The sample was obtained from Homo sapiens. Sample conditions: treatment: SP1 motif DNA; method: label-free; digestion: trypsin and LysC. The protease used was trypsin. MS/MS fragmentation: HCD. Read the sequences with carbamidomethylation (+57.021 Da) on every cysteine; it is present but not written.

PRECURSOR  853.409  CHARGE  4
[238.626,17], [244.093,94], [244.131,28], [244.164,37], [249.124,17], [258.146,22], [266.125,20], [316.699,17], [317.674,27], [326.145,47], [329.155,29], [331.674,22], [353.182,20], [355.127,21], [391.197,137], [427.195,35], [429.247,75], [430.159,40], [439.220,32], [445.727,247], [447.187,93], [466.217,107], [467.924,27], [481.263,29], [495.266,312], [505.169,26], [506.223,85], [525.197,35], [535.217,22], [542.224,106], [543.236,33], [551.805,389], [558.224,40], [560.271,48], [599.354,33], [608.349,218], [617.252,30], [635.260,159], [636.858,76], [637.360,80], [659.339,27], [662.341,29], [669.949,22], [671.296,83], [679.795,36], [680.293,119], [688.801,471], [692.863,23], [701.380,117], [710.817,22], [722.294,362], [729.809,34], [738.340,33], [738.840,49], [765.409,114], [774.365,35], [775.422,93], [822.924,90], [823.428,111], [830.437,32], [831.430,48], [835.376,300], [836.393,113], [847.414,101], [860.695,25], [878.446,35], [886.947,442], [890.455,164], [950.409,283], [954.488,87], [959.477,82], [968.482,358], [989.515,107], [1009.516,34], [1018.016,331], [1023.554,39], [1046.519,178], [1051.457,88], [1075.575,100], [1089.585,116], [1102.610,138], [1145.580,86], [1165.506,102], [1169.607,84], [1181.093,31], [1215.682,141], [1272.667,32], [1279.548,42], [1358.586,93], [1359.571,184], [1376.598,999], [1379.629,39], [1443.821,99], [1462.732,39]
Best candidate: N[+0.9840]GRHPVIDVLLGEQDQYVPNNTDLSEDSER
Match probability: 0.99
Not ruled out: none found
Modifications: deamidation on N1; Monoisotopic mass: 3409.6022 Da; Share of listed intensity explained: 79%; Cleavages seen: 24 of 29; Protein: DNA mismatch repair protein Msh3 (MSH3, P20585); Location: 861-890; Species: Homo sapiens; Observed mass: 3409.607 Da; Order taken from the database: N1-R3, P5-V6, S28-R30
Assigned peaks:
244.09,internal QD
326.15,internal PNN
329.16,b3
331.67,b6(2+)
391.20,y3
427.20,internal PNNT
430.16,internal GEQD
445.73,b8(2+)
466.22,b4
467.92,b13(3+)
495.27,b9(2+)
506.22,y4
535.22,internal QDQY
542.22,internal PNNTD
551.81,b10(2+)
608.35,b11(2+)
617.25,y5-H2O
635.26,y5
636.86,b12(2+)
637.36,b12(2+) isotope
662.34,b6
679.80,y12-H2O(2+)
680.29,y12-NH3(2+)
688.80,y12(2+)
692.86,b13-NH3(2+)
701.38,b13(2+)
722.29,y6
729.81,y13-NH3(2+)
738.34,y13(2+)
738.84,y13(2+) isotope
765.41,b14(2+)
775.42,b7
822.92,b15(2+)
823.43,b15(2+) isotope
835.38,y7
878.45,b16-NH3(2+)
886.95,b16(2+)
890.46,b8
950.41,y8
959.48,b17-H2O(2+)
968.48,b17(2+)
989.52,b9
1009.52,b18-NH3(2+)
1018.02,b18(2+)
1051.46,y9
1102.61,b10
1165.51,y10
1215.68,b11
1279.55,y11
1358.59,y12-H2O
1359.57,y12-NH3
1376.60,y12